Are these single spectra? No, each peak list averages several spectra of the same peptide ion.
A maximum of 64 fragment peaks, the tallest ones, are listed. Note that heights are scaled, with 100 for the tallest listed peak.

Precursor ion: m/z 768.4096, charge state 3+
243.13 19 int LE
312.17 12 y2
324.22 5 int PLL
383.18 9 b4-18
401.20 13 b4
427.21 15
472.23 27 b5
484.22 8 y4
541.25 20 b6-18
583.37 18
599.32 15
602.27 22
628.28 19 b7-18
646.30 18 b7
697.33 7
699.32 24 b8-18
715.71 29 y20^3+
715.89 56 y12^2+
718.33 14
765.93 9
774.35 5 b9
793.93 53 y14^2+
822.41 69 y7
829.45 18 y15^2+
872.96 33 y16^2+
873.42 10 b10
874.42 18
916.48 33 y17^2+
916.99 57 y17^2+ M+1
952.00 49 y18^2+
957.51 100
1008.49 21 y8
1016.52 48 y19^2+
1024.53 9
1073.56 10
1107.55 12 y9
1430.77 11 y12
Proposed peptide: SALEASSAGVPLLVWPQLGDHR (0.99)
Modified residues: none
Share of listed intensity explained: 74%
Order not fixed by the main ion series: S1-A2, P11-L13, P16-L18, G19-D20, H21-R22

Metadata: The sample material stems from Zea mays. Acquired with CID fragmentation.